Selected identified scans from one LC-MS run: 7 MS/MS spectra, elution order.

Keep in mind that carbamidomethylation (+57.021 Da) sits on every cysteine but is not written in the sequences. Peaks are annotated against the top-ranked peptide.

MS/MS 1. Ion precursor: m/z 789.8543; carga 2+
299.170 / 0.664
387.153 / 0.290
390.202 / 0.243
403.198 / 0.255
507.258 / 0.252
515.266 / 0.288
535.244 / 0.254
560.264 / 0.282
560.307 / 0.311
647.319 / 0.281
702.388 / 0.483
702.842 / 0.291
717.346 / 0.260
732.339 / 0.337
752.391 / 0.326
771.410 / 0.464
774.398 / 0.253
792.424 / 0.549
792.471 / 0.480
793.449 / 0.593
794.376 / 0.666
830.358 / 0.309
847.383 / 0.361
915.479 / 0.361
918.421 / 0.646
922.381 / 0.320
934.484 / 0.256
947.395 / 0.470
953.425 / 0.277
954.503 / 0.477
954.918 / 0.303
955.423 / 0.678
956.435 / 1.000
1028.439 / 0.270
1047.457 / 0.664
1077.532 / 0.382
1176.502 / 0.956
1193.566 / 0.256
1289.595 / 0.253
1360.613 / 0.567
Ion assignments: 702.388 (y6), 1077.532 (y11), 732.339 (y15^2), 387.153 (b4), 771.410 (y7-H2O), 915.479 (y9-H2O)
Shortlist:
1) DAEADGSSGSPM(+15.99)ALVR, probability 90%

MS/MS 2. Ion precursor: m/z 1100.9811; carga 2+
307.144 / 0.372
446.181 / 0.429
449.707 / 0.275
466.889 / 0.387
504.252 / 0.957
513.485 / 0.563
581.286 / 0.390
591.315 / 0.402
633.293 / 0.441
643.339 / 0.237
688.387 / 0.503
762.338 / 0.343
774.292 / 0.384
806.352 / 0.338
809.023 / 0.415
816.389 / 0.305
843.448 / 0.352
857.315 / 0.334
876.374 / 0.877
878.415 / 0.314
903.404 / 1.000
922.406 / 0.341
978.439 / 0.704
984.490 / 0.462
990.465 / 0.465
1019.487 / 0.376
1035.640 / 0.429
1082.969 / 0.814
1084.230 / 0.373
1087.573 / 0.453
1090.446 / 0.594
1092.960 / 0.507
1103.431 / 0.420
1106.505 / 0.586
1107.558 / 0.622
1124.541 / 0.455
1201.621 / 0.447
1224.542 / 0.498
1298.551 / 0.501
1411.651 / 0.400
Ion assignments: 504.252 (y4), 633.293 (y5 +E), 762.338 (y6 +E), 876.374 (y7 +N), 1298.551 (y11), 1411.651 (y12 +I), 446.181 (b5), 903.404 (b9), 1224.542 (b12 +SSF), 1106.505 (y9-H2O)
Shortlist:
1) VSGDSSEQISSFTNEESQNR, probability 90%

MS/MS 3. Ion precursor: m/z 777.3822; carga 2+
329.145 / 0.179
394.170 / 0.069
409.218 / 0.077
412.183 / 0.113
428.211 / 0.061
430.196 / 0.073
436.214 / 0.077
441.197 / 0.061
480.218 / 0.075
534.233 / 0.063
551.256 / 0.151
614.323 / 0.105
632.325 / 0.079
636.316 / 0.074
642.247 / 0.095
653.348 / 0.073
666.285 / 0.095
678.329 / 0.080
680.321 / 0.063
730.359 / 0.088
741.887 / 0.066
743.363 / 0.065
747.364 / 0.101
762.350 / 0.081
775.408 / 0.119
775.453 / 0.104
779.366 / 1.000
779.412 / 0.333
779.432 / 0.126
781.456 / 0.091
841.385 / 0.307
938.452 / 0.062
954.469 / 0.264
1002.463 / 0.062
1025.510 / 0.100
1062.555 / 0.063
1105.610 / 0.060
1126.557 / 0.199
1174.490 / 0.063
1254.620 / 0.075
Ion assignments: 678.329 (y5), 841.385 (y6 +Y), 954.469 (y7 +L), 1025.510 (y8 +A), 1126.557 (y9 +T), 1254.620 (y11 +GA), 428.211 (b5), 614.323 (y5-CH4SO), 1062.555 (y9-CH4SO), 329.145 (internal AEGA)
Shortlist:
1) VAEGATALYM(+15.99)DQLR, probability 90%

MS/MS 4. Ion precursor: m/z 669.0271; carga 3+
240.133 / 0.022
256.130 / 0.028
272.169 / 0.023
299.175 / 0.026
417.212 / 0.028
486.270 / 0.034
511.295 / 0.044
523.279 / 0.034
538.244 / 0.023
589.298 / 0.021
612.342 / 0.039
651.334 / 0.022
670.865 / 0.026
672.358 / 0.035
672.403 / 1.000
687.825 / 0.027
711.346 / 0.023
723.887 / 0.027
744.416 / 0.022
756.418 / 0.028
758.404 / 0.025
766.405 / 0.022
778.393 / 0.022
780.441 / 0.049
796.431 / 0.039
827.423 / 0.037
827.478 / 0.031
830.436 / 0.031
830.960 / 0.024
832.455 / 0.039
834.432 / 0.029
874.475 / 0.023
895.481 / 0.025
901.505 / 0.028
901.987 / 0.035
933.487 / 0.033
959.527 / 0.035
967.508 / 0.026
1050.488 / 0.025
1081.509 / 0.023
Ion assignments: 511.295 (y4), 796.431 (y7 +GLD), 933.487 (y8 +H), 723.887 (y13^2), 780.441 (y14^2 +I), 830.960 (y15^2 +T), 901.987 (y17^2 +AA), 256.130 (b3-H2O), 612.342 (b7-H2O)
Shortlist:
1) TTAATIADTLLHGLDIHNK, probability 90%

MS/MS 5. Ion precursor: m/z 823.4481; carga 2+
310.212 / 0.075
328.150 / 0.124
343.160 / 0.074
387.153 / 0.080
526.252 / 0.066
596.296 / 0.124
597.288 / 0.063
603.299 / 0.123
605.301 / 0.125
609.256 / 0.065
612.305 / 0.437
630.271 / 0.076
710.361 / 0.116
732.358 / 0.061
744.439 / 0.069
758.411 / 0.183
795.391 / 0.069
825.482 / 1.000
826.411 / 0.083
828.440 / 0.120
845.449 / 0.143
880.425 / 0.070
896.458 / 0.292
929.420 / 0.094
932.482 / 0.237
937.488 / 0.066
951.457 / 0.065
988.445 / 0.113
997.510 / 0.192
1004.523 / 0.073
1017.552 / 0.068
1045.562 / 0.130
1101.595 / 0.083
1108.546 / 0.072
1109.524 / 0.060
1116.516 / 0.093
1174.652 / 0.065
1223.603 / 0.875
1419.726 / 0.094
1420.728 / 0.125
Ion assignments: 896.458 (y7), 997.510 (y8 +T), 1223.603 (y10 +PE), 612.305 (y10^2), 1419.726 (y12 +PV), 710.361 (y12^2), 1108.546 (y9-H2O), 1109.524 (y9-NH3), 603.299 (y10-H2O^2), 310.212 (internal IPV), 328.150 (internal PET), 1420.728 (y12 M+1)
Shortlist:
1) LIPVPETPVSQYFR, probability 90%

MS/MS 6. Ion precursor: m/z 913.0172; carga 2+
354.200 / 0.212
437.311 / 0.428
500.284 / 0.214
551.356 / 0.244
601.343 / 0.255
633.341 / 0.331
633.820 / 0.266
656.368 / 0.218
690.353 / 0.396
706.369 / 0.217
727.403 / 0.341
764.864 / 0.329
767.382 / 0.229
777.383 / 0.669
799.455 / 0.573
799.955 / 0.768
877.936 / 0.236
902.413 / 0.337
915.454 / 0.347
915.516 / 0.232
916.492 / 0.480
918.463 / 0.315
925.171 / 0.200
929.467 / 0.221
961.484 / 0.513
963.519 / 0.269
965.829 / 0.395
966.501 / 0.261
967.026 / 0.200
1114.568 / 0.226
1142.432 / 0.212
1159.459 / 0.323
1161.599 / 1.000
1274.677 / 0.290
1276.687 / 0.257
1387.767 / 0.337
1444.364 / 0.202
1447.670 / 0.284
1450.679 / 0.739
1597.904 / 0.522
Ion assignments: 961.484 (y9), 1161.599 (y11 +SI), 1274.677 (y12 +L), 1387.767 (y13 +L), 1597.904 (y15 +PL), 799.455 (y15^2), 551.356 (b5), 1276.687 (b12-H2O), 437.311 (internal PLLL), 799.955 (y15^2 M+1)
Shortlist:
1) QVPLLLSIGEEDTALVK, probability 90%

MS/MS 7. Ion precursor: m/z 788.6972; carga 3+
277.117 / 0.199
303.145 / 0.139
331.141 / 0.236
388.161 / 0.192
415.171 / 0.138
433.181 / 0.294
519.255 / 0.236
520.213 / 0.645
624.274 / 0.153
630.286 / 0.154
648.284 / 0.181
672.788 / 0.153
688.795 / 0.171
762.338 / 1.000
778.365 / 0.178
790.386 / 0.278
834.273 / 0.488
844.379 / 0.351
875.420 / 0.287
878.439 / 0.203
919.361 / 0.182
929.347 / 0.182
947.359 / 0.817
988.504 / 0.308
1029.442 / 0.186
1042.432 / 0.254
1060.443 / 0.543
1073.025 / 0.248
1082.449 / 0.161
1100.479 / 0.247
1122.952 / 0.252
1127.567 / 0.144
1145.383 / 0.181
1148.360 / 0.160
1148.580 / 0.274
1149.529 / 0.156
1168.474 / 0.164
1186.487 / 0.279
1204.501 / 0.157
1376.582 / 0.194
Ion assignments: 519.255 (y4), 648.284 (y5 +E), 762.338 (y6 +N), 875.420 (y7 +L), 988.504 (y8 +L), 1029.442 (b9), 1100.479 (b10 +A), 1376.582 (b12 +FE), 630.286 (y5-H2O), 1082.449 (b10-H2O)
Shortlist:
1) QIDEEGIEDAFELLNETNER, probability 90%

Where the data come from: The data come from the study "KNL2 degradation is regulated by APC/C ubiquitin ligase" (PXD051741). The origin of the sample is Arabidopsis thaliana. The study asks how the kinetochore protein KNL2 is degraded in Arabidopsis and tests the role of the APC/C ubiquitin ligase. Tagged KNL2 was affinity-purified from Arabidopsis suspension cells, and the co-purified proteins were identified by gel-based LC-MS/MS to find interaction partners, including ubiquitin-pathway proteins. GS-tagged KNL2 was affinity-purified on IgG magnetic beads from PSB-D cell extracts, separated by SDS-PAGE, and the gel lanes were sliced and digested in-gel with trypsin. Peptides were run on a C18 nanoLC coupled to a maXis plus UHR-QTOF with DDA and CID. The sample: extract: IgG bead affinity purification, in-gel tryptic digest. The enzyme used for digestion was trypsin. Acquisition instrument: maXis.